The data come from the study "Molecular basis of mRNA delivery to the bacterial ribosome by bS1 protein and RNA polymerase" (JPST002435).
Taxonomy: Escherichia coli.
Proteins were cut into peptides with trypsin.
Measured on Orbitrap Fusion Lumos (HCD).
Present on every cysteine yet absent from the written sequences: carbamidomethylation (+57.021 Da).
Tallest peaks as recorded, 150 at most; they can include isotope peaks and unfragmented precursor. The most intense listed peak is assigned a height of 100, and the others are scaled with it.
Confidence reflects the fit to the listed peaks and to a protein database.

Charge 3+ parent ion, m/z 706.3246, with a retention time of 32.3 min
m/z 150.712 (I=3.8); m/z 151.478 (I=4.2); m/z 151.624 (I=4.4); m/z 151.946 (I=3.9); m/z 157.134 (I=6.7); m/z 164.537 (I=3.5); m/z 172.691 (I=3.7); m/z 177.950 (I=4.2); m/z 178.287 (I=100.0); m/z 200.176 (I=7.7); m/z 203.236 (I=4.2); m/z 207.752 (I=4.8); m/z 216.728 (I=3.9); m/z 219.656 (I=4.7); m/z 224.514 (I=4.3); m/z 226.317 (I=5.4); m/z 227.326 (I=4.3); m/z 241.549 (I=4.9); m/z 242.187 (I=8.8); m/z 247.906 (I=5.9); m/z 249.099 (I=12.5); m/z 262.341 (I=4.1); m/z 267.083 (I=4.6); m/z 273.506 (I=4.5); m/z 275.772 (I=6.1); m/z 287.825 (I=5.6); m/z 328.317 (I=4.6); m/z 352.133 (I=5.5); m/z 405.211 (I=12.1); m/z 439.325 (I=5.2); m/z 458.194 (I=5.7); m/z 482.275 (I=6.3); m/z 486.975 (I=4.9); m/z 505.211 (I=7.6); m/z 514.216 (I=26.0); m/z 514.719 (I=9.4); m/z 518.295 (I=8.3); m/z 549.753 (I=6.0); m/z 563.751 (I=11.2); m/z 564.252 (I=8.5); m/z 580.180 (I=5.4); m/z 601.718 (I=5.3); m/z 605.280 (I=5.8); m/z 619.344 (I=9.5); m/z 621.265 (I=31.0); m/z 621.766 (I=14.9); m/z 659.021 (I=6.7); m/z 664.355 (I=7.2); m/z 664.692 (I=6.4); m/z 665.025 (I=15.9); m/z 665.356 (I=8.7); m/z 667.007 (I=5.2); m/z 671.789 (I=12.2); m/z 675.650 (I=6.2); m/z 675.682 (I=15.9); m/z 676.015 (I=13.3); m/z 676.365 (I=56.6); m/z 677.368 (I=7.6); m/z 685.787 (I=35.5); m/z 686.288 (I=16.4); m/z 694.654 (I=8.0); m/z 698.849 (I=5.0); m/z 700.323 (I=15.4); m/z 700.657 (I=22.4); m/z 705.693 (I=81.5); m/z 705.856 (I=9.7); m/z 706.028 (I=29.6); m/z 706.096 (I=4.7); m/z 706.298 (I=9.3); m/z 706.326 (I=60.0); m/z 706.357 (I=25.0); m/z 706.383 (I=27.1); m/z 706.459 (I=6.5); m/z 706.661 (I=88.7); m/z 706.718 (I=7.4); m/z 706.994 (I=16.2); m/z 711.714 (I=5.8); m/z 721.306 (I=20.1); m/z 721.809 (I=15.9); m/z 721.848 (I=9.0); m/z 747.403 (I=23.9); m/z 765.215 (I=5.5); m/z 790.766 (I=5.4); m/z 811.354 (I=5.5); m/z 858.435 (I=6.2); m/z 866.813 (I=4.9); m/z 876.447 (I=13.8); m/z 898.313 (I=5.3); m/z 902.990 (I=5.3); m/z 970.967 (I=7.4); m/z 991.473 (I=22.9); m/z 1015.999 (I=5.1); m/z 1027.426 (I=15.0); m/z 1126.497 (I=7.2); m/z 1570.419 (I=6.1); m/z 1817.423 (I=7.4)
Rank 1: [-17.0265]-QHPAHEQSEVDEAGTLTER
Match confidence: secure
Theoretical neutral mass: 2115.9457 Da
Precursor mass error: +2.9 ppm
Explained intensity: 40%
Protein match: Formate hydrogenlyase transcriptional activator FhlA (fhlA, P19323)
Taxon: Escherichia coli
Fragment annotation:
249.099 b2
405.211 y3
505.211 b9-H2O^2
514.216 b9^2
514.719 b9^2 isotope
518.295 y4
563.751 b10^2
564.252 b10^2 isotope
619.344 y5
621.265 b11^2
621.766 b11^2 isotope
676.365 y6
677.368 y6 isotope
685.787 b12^2
686.288 b12^2 isotope
700.323 precursor-H2O^3
700.657 precursor-NH3^3
706.326 precursor^3
721.306 b13^2
721.809 b13^2 isotope
747.403 y7
811.354 b7
858.435 y8-H2O
876.447 y8
991.473 y9
1027.426 b9
1126.497 b10